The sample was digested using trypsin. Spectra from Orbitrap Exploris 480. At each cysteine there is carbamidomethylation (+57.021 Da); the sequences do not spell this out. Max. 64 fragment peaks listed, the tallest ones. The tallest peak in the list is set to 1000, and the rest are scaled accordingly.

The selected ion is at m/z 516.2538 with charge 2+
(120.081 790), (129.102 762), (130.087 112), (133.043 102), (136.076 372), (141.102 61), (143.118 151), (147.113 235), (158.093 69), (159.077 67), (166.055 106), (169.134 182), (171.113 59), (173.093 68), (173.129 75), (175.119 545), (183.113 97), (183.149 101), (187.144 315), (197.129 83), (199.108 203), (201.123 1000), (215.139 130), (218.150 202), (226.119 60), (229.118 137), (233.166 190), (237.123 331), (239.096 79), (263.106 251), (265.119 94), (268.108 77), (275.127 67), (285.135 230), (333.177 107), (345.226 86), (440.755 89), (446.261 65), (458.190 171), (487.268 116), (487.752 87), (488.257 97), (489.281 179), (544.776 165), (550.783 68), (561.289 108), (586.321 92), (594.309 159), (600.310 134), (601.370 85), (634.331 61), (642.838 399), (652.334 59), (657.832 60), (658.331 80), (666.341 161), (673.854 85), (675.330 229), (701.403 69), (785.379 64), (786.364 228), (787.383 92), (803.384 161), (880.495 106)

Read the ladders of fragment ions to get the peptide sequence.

The precursor at m/z 516.2538, charge 2+, has a neutral mass of 1030.493 Da.

y fragments, read from the C-terminus, starting with one water and one proton (19.018):
y1 147.113: +128.095 = K
y2 218.150: +71.037 = A
y3 333.177: +115.027 = D
y4 446.261: +113.084 = L/I
y5 561.289: +115.028 = D
y6 675.330: +114.041 = N
y7 803.384: +128.054 = Q
Last y -> MH+ (whole peptide): 228.12 = perhaps D + L/I, or E + V (order unknown)

Putting the steps together: <228.12>QNDLDAK. This is not a full sequence. I and L are not distinguished.

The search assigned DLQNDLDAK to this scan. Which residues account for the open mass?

The gap of 228.12 is DL, calculated 228.111.
The whole peptide comes to 1030.493 Da, against 1030.493 measured.

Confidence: 0.99
Peak annotations: 147.113 -> y_1 | 218.150 -> y_2 | 333.177 -> y_3 | 446.261 -> y_4 | 561.289 -> y_5 | 675.330 -> y_6 | 803.384 -> y_7 | 229.118 -> b_2 | 129.102 -> y_1-H2O | 130.087 -> y_1-NH3 | 785.379 -> y_7-H2O | 786.364 -> y_7-NH3 | 201.123 -> a_2 | 458.190 -> int NDLD